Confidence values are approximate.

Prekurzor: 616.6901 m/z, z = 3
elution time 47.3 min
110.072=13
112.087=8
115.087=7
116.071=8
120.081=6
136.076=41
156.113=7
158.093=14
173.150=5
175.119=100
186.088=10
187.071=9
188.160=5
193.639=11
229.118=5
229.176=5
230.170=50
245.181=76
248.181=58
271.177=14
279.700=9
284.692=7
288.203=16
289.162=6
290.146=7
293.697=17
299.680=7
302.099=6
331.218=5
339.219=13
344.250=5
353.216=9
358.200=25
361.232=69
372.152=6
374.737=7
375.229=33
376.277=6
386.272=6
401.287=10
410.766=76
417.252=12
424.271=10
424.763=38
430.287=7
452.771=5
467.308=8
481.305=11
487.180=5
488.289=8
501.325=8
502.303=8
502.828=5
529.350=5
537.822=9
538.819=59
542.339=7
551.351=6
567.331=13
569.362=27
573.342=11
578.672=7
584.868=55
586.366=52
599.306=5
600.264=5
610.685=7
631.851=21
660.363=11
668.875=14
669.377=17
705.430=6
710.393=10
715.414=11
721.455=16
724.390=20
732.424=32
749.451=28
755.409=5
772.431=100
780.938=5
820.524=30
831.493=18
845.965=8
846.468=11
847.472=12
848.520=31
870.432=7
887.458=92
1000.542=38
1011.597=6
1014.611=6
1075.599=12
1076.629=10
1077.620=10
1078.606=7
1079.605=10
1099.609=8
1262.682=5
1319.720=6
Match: [+229.1629]-RVTYVIDGEGQIIR (confident)
Molecular formula: C79[13C]4H139N22[15N]O24 | Theoretical neutral mass: 1847.0468 Da | Precursor mass error: +0.9 ppm | Explained intensity: 59% | Cleavages seen: 12 of 13 | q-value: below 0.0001 | Protein: thioredoxin-dependent peroxiredoxin (Synpcc7942_2180, Q31L59) | Position in protein: 112-125 | Taxon: Synechococcus elongatus | Precursor neutral mass: 1847.048 Da | Residues the ladder does not order: V2-T3
Matched peaks: imm(R-NH3) 112.087, imm(Y) 136.076, y1-NH3 158.093, y1 175.119, internal GQ 186.088, internal GE 187.071, b1++ 193.639, internal ID 229.118, whole tag 230.170, y2-NH3 271.177, b3-H2O++ 284.692, y2 288.203, b3++ 293.697, internal DGE 302.099, internal GEGQ 372.152, b4++ 375.229, b1 386.272, y3 401.287, b5++ 424.763, b6++ 481.305, y4 529.350, b7++ 538.819, b8++ 567.331, b3-NH3 569.362, y5 586.366, prec-H2O+++ 610.685, b9++ 631.851, b10++ 660.363, y6 715.414, a4 721.455, b11++ 724.390, b4-NH3 732.424, b4 749.451, y7-NH3 755.409, y7 772.431, b12++ 780.938, a5 820.524, b5-NH3 831.493, b5 848.520, y8-NH3 870.432, y8 887.458, y9 1000.542, b7 1076.629, y10 1099.609, b10 1319.720

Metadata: The sample material stems from Synechococcus elongatus PCC 7942 = FACHB-805. Sample details: strain: PCC 7942; method: TMT labelling, nanoLC-MS/MS Q Exactive HF-X, HCD DDA; mixed conditions: uninduced, 2 h induced, 4 h induced degron system (3 replicates each). Protease: trypsin.